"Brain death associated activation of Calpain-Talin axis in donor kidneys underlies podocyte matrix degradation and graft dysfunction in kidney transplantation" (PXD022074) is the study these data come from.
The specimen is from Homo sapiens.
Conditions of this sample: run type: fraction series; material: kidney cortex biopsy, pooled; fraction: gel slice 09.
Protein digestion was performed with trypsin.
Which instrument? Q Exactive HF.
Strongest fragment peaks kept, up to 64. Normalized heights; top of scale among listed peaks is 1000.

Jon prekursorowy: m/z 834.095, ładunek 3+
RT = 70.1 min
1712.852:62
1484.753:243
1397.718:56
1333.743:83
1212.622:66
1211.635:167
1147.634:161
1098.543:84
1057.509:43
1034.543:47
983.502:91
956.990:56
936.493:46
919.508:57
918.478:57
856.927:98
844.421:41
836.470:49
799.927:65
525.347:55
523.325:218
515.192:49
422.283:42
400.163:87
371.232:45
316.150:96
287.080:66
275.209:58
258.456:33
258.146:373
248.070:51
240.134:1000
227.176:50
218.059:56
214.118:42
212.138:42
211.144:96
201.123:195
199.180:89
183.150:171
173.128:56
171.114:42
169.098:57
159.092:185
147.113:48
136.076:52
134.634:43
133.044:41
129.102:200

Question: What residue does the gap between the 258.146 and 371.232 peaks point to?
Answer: The spacing of 113.086 matches leucine or isoleucine (L/I), whose residue mass is 113.084.

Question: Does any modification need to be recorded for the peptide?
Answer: Yes, report carbamidomethylation on C6 and oxidation on M16.

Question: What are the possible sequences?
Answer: GSLLGC[Carbamidomethyl]SIDISSVLDM[Oxidation]EAITFKK
Confidence: confident
Lower-ranked matches: none close

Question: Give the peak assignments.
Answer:
| m/z | ion |
|---|---|
| 129.102 | y1-H2O |
| 133.044 | Imm-C(cam) |
| 147.113 | y1 |
| 171.114 | LG internal |
| 173.128 | SL-CO internal |
| 199.180 | LL-CO internal |
| 201.123 | SL internal |
| 218.059 | GC[Carbamidomethyl] internal |
| 227.176 | LL internal |
| 240.134 | b3-H2O |
| 248.070 | C[Carbamidomethyl]S internal |
| 258.146 | b3 |
| 275.209 | y2 |
| 316.150 | SID internal |
| 371.232 | b4 |
| 422.283 | y3 |
| 523.325 | y4 |
| 856.927 | y15(2+) |
| 956.990 | y17(2+) |
| 1098.543 | y9 |
| 1147.634 | y10-CH4SO |
| 1211.635 | y10 |
| 1333.743 | y12-CH4SO |
| 1397.718 | y12 |
| 1484.753 | y13 |
| 1712.852 | y15 |

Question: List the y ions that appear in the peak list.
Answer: y1, y2, y3, y4, y9, y10, y12, y13, y15 and y17.

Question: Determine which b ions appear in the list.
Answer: b3 and b4.

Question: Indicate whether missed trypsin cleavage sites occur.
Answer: 1 missed: after K22.

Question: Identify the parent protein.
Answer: Calpain-1 catalytic subunit (CAPN1, P07384), residues 245 to 267.